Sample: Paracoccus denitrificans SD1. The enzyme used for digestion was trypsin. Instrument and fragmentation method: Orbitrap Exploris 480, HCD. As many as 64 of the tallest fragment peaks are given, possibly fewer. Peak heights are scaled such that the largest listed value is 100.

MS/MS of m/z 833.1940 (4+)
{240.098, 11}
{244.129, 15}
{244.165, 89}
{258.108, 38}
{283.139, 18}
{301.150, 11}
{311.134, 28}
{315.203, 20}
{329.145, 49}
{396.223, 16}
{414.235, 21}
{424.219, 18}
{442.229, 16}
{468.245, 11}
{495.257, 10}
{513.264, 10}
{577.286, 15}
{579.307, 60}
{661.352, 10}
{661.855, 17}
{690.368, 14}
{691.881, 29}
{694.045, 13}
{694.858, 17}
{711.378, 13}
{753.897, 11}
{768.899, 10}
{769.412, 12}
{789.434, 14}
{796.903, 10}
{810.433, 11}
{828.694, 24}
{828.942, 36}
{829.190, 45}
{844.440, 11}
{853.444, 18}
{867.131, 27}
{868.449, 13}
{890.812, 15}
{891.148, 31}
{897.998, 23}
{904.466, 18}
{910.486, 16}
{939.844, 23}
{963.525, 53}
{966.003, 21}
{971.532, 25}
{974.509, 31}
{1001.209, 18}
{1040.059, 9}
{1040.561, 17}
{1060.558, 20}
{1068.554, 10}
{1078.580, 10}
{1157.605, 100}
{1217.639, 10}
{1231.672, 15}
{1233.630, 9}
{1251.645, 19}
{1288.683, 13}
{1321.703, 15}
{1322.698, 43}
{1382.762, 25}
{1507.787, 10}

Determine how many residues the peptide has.
Residue count: 32.

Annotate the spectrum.
y2+ (244.165), y3+ (315.203), y5+ (577.286), y6+ (690.368), y7+ (789.434), y8+ (904.466), y10+ (1060.558), y11+ (1157.605), y11++ (579.307), y13+ (1382.762), y13++ (691.881), y17++ (897.998), y18++ (971.532), y19++ (1040.059), y23++ (1231.672), y24+++ (867.131), y25+++ (890.812), y26+++ (939.844), y27+++ (963.525), y28+++ (1001.209), b3+ (258.108), b4+ (329.145), b5+ (442.229), b6+ (513.264), b13+ (1251.645), b14++ (694.858), b16++ (796.903), b17++ (853.444), b19++ (974.509), b3-H2O+ (240.098), b4-H2O+ (311.134), b5-H2O+ (424.219), b6-H2O+ (495.257), b13-H2O+ (1233.630), b17-H2O++ (844.440), b19-NH3++ (966.003), b21-NH3++ (1078.580), a4+ (301.150), a5+ (414.235), p-H2O++++ (828.694), p-NH3++++ (828.942), int(PGVDV) (468.245), p-NH3++++ M+1 (829.190), y25+++ M+1 (891.148), y19++ M+1 (1040.561)

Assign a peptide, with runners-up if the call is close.
EGAAIAFAHGLNVHFGLIEPKPGVDVIMMAPK (confidence 0.99)

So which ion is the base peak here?
That's y11+ at m/z 1157.605, in other words the last 11 residues (PGVDVIMMAPK), charge 1+.